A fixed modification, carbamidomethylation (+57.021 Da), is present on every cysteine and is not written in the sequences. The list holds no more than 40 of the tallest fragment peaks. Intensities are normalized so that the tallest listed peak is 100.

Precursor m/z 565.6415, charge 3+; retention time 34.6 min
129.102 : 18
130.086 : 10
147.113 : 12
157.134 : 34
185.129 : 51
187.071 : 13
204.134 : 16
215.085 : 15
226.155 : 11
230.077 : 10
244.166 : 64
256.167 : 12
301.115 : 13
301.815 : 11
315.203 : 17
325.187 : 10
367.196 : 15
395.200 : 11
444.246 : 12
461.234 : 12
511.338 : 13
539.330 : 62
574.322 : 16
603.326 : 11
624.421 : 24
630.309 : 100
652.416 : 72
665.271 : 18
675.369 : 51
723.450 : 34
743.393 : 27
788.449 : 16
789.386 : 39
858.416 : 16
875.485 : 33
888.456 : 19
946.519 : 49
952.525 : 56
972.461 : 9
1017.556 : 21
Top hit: TARPIIANDLGEEAPK - 99%
Elemental formula: C73H123N21O25; Monoisotopic mass: 1693.8999 Da; Precursor mass error: +1.6 ppm; Share of listed intensity explained: 64%; Organism: Sordaria macrospora; Cleavage: one end was not made by the enzyme; Residues whose order the peaks leave open: T1-I5, G11-E12
Annotation:
129.102 : 18 y1-H2O
130.086 : 10 y1-NH3
147.113 : 12 y1
157.134 : 34 int. IA-CO
185.129 : 51 int. IA
187.071 : 13 int. GE
204.134 : 16 none
215.085 : 15 none
226.155 : 11 y2-H2O
230.077 : 10 int. ND
244.166 : 64 y2
256.167 : 12 none
301.115 : 13 int. AND
301.815 : 11 none
315.203 : 17 y3
325.187 : 10 none
367.196 : 15 none
395.200 : 11 none
444.246 : 12 y4
461.234 : 12 none
511.338 : 13 a5
539.330 : 62 b5
574.322 : 16 none
603.326 : 11 none
624.421 : 24 a6
630.309 : 100 y6
652.416 : 72 b6
665.271 : 18 none
675.369 : 51 none
723.450 : 34 b7
743.393 : 27 y7
788.449 : 16 none
789.386 : 39 none
858.416 : 16 y8
875.485 : 33 none
888.456 : 19 none
946.519 : 49 none
952.525 : 56 b9
972.461 : 9 y9
1017.556 : 21 none

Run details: The specimen is from Sordaria macrospora. Conditions of this sample: strain: R19027 (wild type); genotype: wild type; genome: PRJNA391581; material: mycelium; time: 7 days; medium: BMM liquid medium; method: trypsin digestion, pH 8. Enzymatic digestion was performed using trypsin.